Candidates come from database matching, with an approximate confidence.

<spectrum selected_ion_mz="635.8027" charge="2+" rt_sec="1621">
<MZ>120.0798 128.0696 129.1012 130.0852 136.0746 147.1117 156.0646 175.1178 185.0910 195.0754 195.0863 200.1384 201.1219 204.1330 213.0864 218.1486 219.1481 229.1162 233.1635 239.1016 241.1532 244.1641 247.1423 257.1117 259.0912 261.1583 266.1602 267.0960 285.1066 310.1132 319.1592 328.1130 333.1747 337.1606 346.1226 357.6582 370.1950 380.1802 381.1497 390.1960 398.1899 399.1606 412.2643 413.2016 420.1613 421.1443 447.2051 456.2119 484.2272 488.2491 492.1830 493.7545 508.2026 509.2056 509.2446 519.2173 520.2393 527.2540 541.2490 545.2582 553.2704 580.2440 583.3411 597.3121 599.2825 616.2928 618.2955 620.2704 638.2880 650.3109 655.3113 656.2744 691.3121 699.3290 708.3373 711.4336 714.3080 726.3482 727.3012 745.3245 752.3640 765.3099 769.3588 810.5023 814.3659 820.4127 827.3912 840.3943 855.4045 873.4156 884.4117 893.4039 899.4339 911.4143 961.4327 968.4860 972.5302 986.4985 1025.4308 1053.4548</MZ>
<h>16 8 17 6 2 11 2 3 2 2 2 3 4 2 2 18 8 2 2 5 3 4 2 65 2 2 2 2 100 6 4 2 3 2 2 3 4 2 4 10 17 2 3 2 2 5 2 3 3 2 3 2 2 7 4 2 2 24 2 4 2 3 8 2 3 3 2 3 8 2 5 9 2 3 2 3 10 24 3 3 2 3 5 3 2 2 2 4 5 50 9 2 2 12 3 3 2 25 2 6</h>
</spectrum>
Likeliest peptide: (+26)-EEIFAQHGDAK
Confidence: fairly high
Also possible: none
Calculated mass: 1269.5990 Da; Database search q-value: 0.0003; From protein: Small ribosomal subunit protein uS15 (rpsO, A5FJZ2); Taxon: Flavobacterium johnsoniae; Precursor neutral mass: 1269.591 Da
Ion assignments:
285.1066  b2
257.1117  a2
873.4156  y8
986.4985  y9
527.2540  y5
726.3482  y7
218.1486  y2
398.1899  b3
129.1012  y1-H2O
120.0798  imm F
147.1117  y1
390.1960  y4
128.0696  a1
638.2880  y6-NH3
130.0852  y1-NH3
1053.4548  b9
310.1132  int(HGD)
655.3113  y6
855.4045  y8-H2O
509.2446  y5-H2O
545.2582  b4
381.1497  int(HGDA)
201.1219  y2-NH3
370.1950  a3
484.2272  int(FAQH)
968.4860  y9-H2O
333.1747  y3
616.2928  b5
200.1384  y2-H2O
267.0960  b2-H2O
493.7545  y9++
708.3373  y7-H2O
233.1635  int(IF-CO)
337.1606  int(AQH)
156.0646  b1
380.1802  b3-H2O
195.0863  int(HG)
261.1583  int(IF)

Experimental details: The origin of the sample is Flavobacterium johnsoniae UW101. Recorded for this sample: strain: UW101; material: soluble fraction; extract: SDS-PAGE gel bands, trypsin digest. The proteins underwent trypsin digestion. Measurements were performed with Orbitrap Fusion Lumos as the instrument.